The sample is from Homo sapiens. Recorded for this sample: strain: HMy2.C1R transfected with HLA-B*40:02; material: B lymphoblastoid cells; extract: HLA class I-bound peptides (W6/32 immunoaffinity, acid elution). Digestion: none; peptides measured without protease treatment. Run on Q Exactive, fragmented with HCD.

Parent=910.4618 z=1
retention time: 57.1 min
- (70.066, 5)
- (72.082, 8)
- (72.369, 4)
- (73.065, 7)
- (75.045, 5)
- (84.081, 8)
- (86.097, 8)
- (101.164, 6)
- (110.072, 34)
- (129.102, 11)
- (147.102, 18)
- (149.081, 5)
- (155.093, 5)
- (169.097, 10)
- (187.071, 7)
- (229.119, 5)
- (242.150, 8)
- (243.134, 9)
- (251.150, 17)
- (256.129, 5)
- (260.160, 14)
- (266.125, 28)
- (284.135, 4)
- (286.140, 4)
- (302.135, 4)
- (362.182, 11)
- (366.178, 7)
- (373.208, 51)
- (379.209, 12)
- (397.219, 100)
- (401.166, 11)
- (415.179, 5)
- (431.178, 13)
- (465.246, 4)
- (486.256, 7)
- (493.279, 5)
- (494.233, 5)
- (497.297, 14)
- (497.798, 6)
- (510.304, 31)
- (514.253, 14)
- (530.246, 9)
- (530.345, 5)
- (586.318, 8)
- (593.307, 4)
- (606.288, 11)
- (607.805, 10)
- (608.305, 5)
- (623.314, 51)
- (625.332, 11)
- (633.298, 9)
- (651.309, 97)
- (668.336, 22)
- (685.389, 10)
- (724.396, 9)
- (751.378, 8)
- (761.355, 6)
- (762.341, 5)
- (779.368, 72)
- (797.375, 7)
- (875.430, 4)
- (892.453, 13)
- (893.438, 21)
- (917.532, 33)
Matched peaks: {"260.160": "y(2)", "397.219": "y(3)", "510.304": "y(4)", "625.332": "y(5)", "724.396": "y(6)", "187.071": "b(2)", "286.140": "b(3)", "401.166": "b(4)", "514.253": "b(5)", "651.309": "b(6)", "779.368": "b(7)", "242.150": "y(2)-H2O", "379.209": "y(3)-H2O", "493.279": "y(4)-NH3", "608.305": "y(5)-NH3", "633.298": "b(6)-H2O", "761.355": "b(7)-H2O", "762.341": "b(7)-NH3", "486.256": "a(5)", "623.314": "a(6)", "751.378": "a(7)", "892.453": "precursor-H2O", "893.438": "precursor-NH3", "229.119": "EV internal", "251.150": "LH internal", "266.125": "HQ internal", "366.178": "DLH internal", "465.246": "VDLH internal", "494.233": "DLHQ internal", "72.082": "imm(V)", "86.097": "imm(L/I)", "110.072": "imm(H)"}
Proposed peptide: GEVDLHQL (very strong)
Mods: none | Calculated mass: 909.4556 Da | Error: -1.2 ppm | Taxon: Homo sapiens | Residues whose order the peaks leave open: G1-E2